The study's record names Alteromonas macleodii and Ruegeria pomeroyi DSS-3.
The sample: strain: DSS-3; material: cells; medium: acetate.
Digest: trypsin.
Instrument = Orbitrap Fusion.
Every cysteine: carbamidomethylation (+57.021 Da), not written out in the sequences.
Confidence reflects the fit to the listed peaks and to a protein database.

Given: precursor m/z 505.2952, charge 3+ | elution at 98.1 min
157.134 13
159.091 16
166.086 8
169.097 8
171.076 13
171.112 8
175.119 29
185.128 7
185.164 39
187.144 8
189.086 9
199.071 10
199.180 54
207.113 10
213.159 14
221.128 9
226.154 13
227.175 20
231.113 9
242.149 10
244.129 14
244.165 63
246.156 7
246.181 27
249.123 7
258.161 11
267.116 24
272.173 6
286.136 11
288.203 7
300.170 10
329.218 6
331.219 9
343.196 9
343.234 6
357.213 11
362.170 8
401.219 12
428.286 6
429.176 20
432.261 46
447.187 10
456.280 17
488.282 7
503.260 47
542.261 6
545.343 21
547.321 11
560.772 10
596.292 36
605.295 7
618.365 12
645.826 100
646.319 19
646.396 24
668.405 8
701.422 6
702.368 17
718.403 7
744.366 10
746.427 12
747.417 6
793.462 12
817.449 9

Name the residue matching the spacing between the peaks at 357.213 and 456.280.
The spacing of 99.067 matches valine (V), whose residue mass is 99.068.

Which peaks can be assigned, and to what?
185.164 [a_2]; 213.159 [b_2]; 226.154 [y_2-H2O]; 244.165 [y_2]; 329.218 [a_4]; 343.234 [y_3]; 357.213 [b_4]; 428.286 [a_5]; 456.280 [b_5]; 547.321 [y_5]; 618.365 [y_6]; 746.427 [y_8]; 817.449 [y_9]

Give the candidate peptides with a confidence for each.
VISGVIQAGAAGFVPK (near certain)

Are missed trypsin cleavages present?
Zero.